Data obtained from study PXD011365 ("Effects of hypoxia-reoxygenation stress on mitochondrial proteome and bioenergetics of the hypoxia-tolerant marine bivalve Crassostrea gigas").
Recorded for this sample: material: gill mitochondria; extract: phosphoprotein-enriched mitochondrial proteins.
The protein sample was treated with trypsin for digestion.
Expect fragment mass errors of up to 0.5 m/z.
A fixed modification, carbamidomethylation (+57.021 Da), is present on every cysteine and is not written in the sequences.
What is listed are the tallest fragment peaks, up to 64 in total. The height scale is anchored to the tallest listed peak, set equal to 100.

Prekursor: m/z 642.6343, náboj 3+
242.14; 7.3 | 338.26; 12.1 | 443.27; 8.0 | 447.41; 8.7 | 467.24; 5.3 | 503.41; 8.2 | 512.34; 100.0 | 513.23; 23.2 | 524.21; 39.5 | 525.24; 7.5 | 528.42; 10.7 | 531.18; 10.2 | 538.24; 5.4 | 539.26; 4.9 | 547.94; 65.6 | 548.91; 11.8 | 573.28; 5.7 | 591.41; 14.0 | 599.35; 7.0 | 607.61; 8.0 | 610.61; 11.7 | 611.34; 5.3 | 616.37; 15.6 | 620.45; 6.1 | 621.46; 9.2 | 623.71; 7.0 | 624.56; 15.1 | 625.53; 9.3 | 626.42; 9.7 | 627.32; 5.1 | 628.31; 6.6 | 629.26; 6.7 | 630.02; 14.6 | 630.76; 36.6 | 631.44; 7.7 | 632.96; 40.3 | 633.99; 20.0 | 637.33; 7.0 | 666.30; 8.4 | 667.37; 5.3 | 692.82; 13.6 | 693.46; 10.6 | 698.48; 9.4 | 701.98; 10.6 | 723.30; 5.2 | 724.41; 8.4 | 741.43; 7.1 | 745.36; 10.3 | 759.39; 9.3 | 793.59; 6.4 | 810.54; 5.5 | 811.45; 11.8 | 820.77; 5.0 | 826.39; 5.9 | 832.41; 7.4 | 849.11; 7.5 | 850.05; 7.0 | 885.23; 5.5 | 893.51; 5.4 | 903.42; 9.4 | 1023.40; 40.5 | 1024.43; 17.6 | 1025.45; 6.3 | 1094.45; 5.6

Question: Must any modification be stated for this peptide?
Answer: Modifications to report: none.

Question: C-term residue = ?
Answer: Arginine [R].

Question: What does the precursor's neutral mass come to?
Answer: A neutral mass of 1924.881 Da follows from (m/z − 1.00728) × 3.

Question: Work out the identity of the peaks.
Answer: 512.34 = y_9++, 547.94 = y_10++, 1023.40 = y_9+, 632.96 = y_12-H2O++, 524.21 = y_4+, 1024.43 = y_9+ M+1, 591.41 = y_11++, 692.82 = b_14-H2O++, 338.26 = y_2+, 811.45 = y_7+, 701.98 = b_14++, 745.36 = b_7+, 531.18 = b_5+, 698.48 = y_13++, 903.42 = b_9+, 724.41 = y_6+, 503.41 = y_9-H2O++, 443.27 = b_9-H2O++, 525.24 = y_4+ M+1, 832.41 = b_8+, 637.33 = y_5+, 1094.45 = y_10+, 467.24 = y_3+

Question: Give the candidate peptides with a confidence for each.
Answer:
  GLECAITSAPDSSIGEYR [0.99]

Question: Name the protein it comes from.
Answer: Transglutaminase-like domain-containing protein (A0A8W8K4D7), residues 173 to 190 (not unique: other genes encoding it, 3).

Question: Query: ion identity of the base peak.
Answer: Ion y_9++ is the peak at m/z 512.34: the last 9 residues (PDSSIGEYR), charge 2+.

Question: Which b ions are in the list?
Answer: b5, b7, b8, b9 and b14.